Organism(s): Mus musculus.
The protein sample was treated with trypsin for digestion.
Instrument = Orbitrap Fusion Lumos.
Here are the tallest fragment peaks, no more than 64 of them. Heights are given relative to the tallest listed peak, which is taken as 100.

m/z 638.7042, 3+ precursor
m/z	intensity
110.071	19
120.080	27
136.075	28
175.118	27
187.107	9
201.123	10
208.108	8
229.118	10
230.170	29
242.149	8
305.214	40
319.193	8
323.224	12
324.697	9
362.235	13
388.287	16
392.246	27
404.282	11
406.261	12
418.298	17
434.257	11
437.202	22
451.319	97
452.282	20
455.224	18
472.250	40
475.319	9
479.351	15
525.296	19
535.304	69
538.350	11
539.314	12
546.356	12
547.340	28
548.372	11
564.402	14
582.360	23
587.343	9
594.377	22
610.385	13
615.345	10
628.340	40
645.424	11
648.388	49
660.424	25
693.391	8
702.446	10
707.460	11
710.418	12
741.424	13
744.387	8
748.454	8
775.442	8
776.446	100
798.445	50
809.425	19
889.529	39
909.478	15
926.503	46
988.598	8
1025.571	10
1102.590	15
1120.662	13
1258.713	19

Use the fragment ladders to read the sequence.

Neutral precursor mass: 1913.091 Da, from m/z 638.7042 at charge 3+.

y ladder, read from the C-terminal end, beginning with water plus a proton (19.018):
y1 175.118: +156.100 = R
y? 472.250: +297.132 = unidentified residues
y? 628.340: +156.090 = a gap (could be R, or G + V, in either order)
y? 741.424: +113.084 = L/I
y? 798.445: +57.021 = G
y? 926.503: +128.058 = Q
y? 1025.571: +99.068 = V
Interval from the last y ion to the full peptide (MH+): 888.53 = unidentified residues

Here is the b series, read from the N-terminus and starting from a proton (1.007):
b1 406.261: +405.254 = T with the terminal +304.21
b2 535.304: +129.043 = E
b3 648.388: +113.084 = L/I
b4 776.446: +128.058 = Q
b5 889.529: +113.083 = L/I
b6 988.598: +99.069 = V

That gives [TMTpro]-TELQLVQGL{156.090}{297.132}R; these steps do not settle the rest. Leu and Ile weigh the same, so both are written L.

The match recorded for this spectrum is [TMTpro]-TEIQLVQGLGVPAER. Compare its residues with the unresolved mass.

Gap 156.090 -> GV (156.090)
Gap 297.132 -> PAE (297.132)
Its calculated mass is 1913.091 Da, and the precursor gives 1913.091.

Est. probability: 0.99
Fragment ions: 175.118 [y1]; 472.250 [y4]; 628.340 [y6]; 741.424 [y7]; 798.445 [y8]; 926.503 [y9]; 1025.571 [y10]; 406.261 [b1]; 535.304 [b2]; 648.388 [b3]; 776.446 [b4]; 889.529 [b5]; 988.598 [b6]; 455.224 [y4-NH3]; 909.478 [y9-NH3]; 748.454 [a4]; 242.149 [IQ internal]; 305.214 [cleaved tag]